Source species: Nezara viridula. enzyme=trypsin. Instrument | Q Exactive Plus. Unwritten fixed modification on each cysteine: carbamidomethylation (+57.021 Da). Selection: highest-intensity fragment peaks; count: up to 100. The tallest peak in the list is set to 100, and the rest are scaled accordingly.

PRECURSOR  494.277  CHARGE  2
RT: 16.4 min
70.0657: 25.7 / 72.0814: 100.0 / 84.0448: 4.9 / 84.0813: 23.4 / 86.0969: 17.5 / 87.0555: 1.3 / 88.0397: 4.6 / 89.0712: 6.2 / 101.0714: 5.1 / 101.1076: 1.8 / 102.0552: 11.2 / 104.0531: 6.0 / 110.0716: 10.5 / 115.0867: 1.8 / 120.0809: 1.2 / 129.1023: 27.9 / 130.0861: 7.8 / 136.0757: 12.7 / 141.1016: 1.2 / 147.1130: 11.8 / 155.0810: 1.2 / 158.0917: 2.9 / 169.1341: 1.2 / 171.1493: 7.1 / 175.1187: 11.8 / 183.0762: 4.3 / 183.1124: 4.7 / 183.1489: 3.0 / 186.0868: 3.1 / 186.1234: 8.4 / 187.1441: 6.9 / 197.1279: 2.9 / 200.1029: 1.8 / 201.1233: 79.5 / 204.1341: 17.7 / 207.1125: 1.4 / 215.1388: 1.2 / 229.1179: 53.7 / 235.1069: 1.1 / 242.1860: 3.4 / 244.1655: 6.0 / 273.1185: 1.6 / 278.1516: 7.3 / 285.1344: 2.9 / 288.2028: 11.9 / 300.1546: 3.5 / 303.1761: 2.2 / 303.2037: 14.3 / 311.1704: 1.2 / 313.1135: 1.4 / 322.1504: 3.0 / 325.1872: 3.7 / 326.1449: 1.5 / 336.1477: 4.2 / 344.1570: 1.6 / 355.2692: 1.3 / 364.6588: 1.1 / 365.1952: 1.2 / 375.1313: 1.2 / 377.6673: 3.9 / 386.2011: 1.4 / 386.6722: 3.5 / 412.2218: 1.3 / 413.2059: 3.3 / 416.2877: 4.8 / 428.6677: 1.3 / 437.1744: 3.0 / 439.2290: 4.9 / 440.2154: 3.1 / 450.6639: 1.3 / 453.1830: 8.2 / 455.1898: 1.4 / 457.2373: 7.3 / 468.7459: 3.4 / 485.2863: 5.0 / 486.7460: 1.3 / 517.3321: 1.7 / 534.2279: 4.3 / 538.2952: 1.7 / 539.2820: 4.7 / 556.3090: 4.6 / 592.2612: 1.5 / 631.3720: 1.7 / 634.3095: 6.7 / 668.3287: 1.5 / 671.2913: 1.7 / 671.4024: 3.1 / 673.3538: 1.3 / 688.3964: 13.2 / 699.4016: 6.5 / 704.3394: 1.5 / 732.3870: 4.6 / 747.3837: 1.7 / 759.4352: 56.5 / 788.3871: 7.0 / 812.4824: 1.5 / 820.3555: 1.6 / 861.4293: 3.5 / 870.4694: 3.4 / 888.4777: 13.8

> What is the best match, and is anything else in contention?
1. VEAGNTLVGK, probability 99%

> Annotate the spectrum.
y1 147.11
y2 204.13
y3 303.20
y4 416.29
y5 517.33
y6 631.37
y7 688.40
y8 759.44
y9 888.48
b2 229.12
b3 300.15
y1-H2O 129.10
y1-NH3 130.09
y2-H2O 186.12
y9-H2O 870.47
b7-NH3 668.33
a2 201.12
TL-CO internal 187.14
TL-H2O internal 197.13
TL internal 215.14
GNT internal 273.12
AGNT internal 344.16
GNTL internal 386.20
imm(V) 72.08
imm(E-H2O) 84.04
imm(K-NH3) 84.08
imm(L/I) 86.10
imm(N) 87.06
imm(K) 101.11
imm(E) 102.06